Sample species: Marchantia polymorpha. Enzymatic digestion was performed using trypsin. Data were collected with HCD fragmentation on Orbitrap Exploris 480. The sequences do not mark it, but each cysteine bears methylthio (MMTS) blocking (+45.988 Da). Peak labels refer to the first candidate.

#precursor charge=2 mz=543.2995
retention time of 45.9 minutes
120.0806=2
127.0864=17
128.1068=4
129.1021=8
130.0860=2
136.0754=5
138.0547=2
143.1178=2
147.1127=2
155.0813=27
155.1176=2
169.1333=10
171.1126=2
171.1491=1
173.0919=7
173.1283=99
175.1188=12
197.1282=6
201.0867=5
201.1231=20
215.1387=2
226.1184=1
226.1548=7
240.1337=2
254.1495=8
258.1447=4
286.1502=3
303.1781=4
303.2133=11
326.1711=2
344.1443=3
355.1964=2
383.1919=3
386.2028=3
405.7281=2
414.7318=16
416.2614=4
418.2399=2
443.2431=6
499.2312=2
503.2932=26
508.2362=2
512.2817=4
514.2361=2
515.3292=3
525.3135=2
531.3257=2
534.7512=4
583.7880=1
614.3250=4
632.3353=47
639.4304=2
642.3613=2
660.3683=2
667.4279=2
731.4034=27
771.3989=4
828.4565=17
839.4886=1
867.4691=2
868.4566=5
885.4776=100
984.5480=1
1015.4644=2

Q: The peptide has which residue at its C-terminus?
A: It is arginine (R).

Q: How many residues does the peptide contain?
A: Peptide length = 10 residues.

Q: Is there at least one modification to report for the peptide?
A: None.

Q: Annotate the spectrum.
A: 175.12 [y1 +R] | 303.18 [y2 +Q] | 416.26 [y3 +I] | 503.29 [y4 +S] | 632.34 [y5 +E] | 731.40 [y6 +V] | 828.46 [y7 +P] | 414.73 [y7 2+] | 885.48 [y8 +G] | 443.24 [y8 2+] | 984.55 [y9 +V] | 201.12 [b2 +TV] | 258.14 [b3 +G] | 355.20 [b4 +P] | 286.15 [y2-NH3] | 614.33 [y5-H2O] | 405.73 [y7-H2O 2+] | 867.47 [y8-H2O] | 868.46 [y8-NH3] | 240.13 [b3-H2O] | 173.13 [a2] | 127.09 [int GP-CO] | 155.08 [int GP] | 169.13 [int PV-CO] | 197.13 [int PV] | 254.15 [int VGP] | 326.17 [int PVE] | 383.19 [int GPVE]

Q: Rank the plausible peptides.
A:
1. TVGPVESIQR (0.99)

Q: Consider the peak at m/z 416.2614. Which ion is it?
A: m/z 416.2614 is labelled y3, which refers to the last 3 residues (IQR), charge 1+.

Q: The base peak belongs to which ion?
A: The signal at m/z 885.4776 corresponds to y8, namely the last 8 residues (GPVESIQR), charge 1+.